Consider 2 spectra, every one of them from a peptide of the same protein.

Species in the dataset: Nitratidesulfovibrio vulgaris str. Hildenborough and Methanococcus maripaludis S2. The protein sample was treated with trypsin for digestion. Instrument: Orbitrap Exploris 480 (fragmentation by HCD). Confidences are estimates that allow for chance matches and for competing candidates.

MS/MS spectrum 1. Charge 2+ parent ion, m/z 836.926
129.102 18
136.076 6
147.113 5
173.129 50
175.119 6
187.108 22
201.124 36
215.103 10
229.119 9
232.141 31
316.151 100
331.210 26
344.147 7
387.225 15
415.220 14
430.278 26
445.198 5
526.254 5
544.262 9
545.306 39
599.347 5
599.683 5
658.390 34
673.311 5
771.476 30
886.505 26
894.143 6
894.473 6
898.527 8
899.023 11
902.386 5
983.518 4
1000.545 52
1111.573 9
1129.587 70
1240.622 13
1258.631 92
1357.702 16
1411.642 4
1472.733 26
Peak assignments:
mz,ion
173.13,a2
175.12,y1
187.11,internal DV-CO
201.12,b2
215.10,internal DV
229.12,internal LD
232.14,y2
316.15,b3
331.21,y3
344.15,internal DVE
387.23,a4
415.22,b4
430.28,y4
526.25,b5-H2O
544.26,b5
545.31,y5
658.39,y6
673.31,b6
771.48,y7
886.51,y8
983.52,y9-NH3
1000.55,y9
1111.57,y10-H2O
1129.59,y10
1240.62,y11-H2O
1258.63,y11
1357.70,y12
1472.73,y13
Call: SLDVEENDLLDVVGR (firm, 99%)

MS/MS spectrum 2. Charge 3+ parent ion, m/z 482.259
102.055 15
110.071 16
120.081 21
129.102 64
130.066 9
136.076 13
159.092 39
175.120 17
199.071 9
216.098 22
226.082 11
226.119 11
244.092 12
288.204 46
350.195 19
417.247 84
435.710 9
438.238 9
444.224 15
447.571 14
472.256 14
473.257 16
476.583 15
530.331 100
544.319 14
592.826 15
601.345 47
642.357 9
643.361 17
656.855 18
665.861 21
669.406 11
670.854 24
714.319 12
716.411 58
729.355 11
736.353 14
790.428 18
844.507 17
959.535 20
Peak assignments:
mz,ion
102.06,imm E
159.09,imm W
175.12,y1
216.10,a2
226.08,b2-H2O
244.09,b2
288.20,y2
350.20,y5-NH3++
417.25,y3
476.58,parent-NH3+++
530.33,y4
544.32,y8++
592.83,y9-NH3++
601.35,y9++
656.86,y10-H2O++
665.86,y10++
716.41,y5
729.36,b6
844.51,y6
959.54,y7
Call: NENKDKWIELR (firm, 99%)

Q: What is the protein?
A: Conserved hypothetical archaeal protein (MMP1070, Q6LYC1, Methanococcus maripaludis).

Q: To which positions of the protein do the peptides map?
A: SLDVEENDLLDVVGR (69-83), NENKDKWIELR (102-112).

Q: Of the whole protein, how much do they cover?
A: 26 of 210 residues; coverage 12%.